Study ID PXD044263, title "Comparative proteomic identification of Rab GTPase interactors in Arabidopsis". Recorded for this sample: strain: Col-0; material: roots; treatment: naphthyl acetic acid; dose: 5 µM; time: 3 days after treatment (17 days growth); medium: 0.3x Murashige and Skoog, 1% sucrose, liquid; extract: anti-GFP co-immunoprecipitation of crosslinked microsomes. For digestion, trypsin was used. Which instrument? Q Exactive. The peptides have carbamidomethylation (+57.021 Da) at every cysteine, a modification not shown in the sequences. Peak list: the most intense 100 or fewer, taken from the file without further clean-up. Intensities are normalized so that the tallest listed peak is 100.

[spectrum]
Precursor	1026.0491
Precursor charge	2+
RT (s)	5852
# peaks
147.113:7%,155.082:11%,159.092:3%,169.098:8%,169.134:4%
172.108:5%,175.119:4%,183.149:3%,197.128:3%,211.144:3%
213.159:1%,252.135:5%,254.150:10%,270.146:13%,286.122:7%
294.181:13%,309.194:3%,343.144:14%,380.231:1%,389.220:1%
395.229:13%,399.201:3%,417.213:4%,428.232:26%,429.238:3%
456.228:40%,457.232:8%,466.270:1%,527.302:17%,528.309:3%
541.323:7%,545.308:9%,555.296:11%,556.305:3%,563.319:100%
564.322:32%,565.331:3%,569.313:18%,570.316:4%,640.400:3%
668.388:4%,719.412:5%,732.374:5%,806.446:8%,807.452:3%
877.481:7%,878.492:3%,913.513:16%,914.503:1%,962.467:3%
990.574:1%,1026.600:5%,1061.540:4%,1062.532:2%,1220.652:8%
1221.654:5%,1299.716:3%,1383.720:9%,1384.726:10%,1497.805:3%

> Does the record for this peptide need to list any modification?
No, nothing to report.

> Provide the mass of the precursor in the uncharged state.
Taking the proton mass 1.00728 off the m/z and then multiplying by 2 gives 2050.084 Da.

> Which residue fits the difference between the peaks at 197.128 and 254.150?
The two peaks differ by 57.022; this matches glycine (G), residue mass 57.021.

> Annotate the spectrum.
{"147.11": "y1", "155.08": "internal-PG", "169.10": "internal-PA", "169.13": "a2", "197.13": "b2", "252.14": "internal-PAT-H2O", "254.15": "b3", "270.15": "internal-PAT", "286.12": "internal-PGM", "294.18": "y2", "343.14": "internal-PGMG", "395.23": "y3", "417.21": "internal-PATF", "456.23": "internal-PGMGL", "457.23": "internal-PGMGL isotope", "466.27": "y4", "527.30": "a6", "528.31": "a6 isotope", "545.31": "y5-H2O", "555.30": "b6", "563.32": "y5", "564.32": "y5 isotope", "569.31": "internal-PGMGLI", "570.32": "internal-PGMGLI isotope", "668.39": "b7", "719.41": "y7", "806.45": "y8", "807.45": "y8 isotope", "877.48": "y9", "990.57": "y10", "1061.54": "b10", "1220.65": "y12", "1221.65": "y12 isotope", "1383.72": "y13", "1384.73": "y13 isotope"}

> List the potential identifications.
VPGMGLIYTELASGVPATFK
Confidence: 99%

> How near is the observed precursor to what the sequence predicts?
Calculated m/z 1026.0477 implies an error of +1.3 ppm.

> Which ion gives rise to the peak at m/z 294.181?
m/z 294.181 is y2: the last 2 residues (FK), charge 1+.